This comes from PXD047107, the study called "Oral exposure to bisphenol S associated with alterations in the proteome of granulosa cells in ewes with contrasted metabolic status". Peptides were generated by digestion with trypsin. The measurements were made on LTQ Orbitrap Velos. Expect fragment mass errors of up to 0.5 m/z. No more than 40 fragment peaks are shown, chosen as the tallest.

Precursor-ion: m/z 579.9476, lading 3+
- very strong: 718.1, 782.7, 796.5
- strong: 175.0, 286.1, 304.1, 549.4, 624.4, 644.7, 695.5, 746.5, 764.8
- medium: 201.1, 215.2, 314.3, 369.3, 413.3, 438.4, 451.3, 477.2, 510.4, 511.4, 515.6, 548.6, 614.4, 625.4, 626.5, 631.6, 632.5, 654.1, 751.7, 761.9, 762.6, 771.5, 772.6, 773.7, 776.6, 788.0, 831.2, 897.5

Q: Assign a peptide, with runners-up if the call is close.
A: SSEFYKVTTEQYQK (confidence 99%)

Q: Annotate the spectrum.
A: b2 175.0, b3-H2O 286.1, b3 304.1, y3 438.4, b4 451.3, y4-NH3 549.4, b5 614.4, y10++ 644.7, y5 695.5, y11++ 718.1, y12++ 782.7, y6 or b13++ 796.5, y7 897.5

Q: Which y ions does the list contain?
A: y3, y5, y7, y10, y11 and y12.

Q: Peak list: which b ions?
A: b2, b3, b4 and b5.

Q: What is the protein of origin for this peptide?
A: Coiled-coil-helix-coiled-coil-helix domain containing 3 (CHCHD3, A0AC11ALU9), residues 157 to 170 (other genes whose proteins hold it: 1).

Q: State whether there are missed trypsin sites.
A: 1 skipped, after K6.